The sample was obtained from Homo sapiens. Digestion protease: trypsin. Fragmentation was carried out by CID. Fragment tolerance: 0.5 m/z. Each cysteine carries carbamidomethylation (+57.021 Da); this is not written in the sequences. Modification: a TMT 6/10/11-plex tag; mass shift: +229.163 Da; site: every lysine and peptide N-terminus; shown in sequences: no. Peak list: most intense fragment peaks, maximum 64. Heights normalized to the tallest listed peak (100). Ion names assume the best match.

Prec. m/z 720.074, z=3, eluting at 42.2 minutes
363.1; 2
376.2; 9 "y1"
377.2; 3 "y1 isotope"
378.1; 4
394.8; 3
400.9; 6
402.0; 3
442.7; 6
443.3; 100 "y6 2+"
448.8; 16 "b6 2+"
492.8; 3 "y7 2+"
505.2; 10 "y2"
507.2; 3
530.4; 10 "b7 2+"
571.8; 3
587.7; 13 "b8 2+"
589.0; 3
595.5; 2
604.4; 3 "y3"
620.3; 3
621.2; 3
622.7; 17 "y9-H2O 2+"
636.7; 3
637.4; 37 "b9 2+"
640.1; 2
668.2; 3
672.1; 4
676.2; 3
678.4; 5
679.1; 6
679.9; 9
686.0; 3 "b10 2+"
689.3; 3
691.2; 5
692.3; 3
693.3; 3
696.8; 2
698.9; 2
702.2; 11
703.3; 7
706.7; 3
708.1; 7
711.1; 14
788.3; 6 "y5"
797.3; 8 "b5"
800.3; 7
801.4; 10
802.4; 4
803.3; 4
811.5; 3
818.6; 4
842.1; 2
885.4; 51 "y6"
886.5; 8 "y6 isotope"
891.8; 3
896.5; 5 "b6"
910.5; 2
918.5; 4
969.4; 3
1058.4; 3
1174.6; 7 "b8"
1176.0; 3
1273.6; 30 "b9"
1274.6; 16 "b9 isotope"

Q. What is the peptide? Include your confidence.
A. DPLLEVYDVPPSVEK [high, 99%]

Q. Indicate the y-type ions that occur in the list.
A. y1, y2, y3, y5, y6 and y7.

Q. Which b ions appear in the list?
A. b5, b6, b7, b8, b9 and b10.